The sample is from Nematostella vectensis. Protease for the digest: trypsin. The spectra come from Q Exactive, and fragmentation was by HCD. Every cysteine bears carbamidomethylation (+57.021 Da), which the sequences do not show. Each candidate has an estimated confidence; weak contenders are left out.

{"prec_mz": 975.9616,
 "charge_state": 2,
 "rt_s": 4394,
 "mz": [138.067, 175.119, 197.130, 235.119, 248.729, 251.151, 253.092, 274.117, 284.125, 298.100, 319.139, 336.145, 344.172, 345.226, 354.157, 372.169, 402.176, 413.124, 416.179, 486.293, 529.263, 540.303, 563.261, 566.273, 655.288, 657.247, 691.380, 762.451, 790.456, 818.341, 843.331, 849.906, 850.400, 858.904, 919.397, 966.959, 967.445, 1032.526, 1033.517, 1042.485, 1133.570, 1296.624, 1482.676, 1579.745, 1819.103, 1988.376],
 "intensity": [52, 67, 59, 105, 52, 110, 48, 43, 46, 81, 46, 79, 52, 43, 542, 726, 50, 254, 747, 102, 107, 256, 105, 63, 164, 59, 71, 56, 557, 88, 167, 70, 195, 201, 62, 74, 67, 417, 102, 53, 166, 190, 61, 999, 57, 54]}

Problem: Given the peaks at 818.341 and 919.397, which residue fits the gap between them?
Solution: The observed gap, 101.056, agrees with the residue mass of threonine (T), 101.048.

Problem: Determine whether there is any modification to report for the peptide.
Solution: Modifications to report: none.

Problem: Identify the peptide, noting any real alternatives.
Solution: FSHPADYTPVCTTELGR, probability 99%

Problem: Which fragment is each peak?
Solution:
175.119 y1
345.226 y3
1032.526 y9
1133.570 y10
1296.624 y11
1482.676 y13
1579.745 y14
858.904 y15++
372.169 b3
655.288 b6
818.341 b7
919.397 b8
849.906 y15-H2O++
850.400 y15-NH3++
354.157 b3-H2O
344.172 a3
966.959 parent-H2O++
967.445 parent-NH3++
197.130 internal PV
235.119 internal HP
284.125 internal PAD

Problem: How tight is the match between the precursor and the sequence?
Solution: Calc. m/z 975.9544, error +7.4 ppm.

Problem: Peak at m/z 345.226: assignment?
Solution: The peak at m/z 345.226 belongs to y3, i.e. the last 3 residues (LGR), charge 1+.

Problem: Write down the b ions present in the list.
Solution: b3, b6, b7 and b8.

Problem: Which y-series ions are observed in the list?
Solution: y1, y3, y9, y10, y11, y13, y14 and y15.